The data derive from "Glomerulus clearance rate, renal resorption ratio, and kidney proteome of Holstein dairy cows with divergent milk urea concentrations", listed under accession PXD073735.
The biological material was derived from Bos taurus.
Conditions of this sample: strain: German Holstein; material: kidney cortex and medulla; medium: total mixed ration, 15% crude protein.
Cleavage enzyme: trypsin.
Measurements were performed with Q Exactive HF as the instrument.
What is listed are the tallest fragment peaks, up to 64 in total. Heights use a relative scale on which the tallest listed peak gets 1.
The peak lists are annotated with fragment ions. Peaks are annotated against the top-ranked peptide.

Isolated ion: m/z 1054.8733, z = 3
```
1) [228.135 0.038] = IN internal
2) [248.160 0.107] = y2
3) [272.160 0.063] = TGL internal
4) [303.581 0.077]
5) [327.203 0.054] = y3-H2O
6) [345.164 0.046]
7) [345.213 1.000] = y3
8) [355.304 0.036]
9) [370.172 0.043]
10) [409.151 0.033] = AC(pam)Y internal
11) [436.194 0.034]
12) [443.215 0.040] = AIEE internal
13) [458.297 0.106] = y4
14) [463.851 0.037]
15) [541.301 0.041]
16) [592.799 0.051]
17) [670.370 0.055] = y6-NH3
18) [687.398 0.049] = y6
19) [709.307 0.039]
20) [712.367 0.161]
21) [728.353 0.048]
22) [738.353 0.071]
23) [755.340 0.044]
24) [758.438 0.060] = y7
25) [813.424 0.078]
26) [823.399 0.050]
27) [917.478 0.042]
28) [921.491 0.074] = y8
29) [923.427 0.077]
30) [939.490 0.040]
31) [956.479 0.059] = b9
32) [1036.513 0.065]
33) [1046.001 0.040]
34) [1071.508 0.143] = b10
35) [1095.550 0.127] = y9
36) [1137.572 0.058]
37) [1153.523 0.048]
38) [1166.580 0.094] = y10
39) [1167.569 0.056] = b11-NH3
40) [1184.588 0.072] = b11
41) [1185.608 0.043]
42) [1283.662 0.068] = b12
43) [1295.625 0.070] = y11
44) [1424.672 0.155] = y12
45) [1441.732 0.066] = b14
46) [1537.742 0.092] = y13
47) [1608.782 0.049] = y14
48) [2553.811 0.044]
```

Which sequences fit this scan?
LAINQGMEVDLVTGLAIEEAC(pam)YAQTIPTK
Assignment confidence: confident, 99%

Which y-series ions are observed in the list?
y2, y3, y4, y6, y7, y8, y9, y10, y11, y12, y13 and y14.